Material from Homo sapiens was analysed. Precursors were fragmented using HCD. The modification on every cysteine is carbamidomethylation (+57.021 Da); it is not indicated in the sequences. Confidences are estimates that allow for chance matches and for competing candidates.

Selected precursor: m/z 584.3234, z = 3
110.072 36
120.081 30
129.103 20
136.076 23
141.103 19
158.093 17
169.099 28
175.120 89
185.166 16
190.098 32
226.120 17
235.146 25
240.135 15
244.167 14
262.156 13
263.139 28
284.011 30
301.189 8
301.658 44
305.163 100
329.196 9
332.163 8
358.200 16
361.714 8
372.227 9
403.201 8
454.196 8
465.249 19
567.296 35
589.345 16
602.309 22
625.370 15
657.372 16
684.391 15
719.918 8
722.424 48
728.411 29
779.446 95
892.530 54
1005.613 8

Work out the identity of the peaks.
ion	m/z
y2 +PK	244.167
y3 +G	301.189
y4 +A	372.227
y7 +GPV	625.370
y8 +P	722.424
y8^2	361.714
y9 +G	779.446
y10 +L	892.530
y11 +L	1005.613
y14^2 +PQH	684.391
y15^2 +A	719.918
y1-H2O	129.103
AGP internal	226.120
PAA internal	240.135
PAAPQ internal	465.249
PQHLL internal	589.345
PAAPQH internal	602.309
imm H	110.072

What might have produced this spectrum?
GSPAAPQHLLGPGPVAGPK (90%)